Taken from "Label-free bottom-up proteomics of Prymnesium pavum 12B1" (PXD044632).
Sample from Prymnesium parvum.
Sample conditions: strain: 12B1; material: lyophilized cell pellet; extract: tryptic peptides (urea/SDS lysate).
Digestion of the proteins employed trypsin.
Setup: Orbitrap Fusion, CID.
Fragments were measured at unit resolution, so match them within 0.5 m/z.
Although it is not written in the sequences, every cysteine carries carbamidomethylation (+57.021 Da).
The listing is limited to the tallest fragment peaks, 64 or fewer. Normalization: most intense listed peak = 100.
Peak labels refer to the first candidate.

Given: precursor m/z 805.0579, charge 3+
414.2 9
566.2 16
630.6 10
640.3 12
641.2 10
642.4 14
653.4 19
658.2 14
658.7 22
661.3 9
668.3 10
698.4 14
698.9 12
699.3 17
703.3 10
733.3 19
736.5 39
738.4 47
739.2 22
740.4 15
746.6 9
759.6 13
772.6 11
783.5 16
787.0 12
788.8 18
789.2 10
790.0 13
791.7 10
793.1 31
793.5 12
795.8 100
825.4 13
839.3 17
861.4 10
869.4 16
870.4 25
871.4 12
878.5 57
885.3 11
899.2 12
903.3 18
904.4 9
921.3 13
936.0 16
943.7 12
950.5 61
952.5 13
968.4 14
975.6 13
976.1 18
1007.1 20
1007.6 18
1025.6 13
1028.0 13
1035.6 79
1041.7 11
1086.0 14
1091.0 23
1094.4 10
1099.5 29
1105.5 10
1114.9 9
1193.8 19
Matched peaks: {"y6": 736.5, "y8": 878.5, "y9": 1007.6, "y11": 1193.8, "y12^2+": 661.3, "y14^2+": 738.4, "y15^2+": 789.2, "y17^2+": 950.5, "y18^2+": 1007.1, "b12^2+": 668.3, "b16^2+": 839.3, "b17^2+ or b8-NH3": 921.3, "b9 or y19^2+": 1035.6}
Interpretation: TNQGICYTPGKDAEAAYEALIK
Est. probability: 99%
Runners-up: none in contention
Elemental formula: C105H165N27O36S | Theoretical neutral mass: 2412.1631 Da | Precursor error: -4.7 ppm | Share of listed intensity explained: 33% | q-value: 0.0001 | Taxon: Prymnesium parvum | Precursor neutral mass: 2412.152 Da | Residues the ladder does not order: T1-G4, C6-Y7, P9-G10, Y17-K22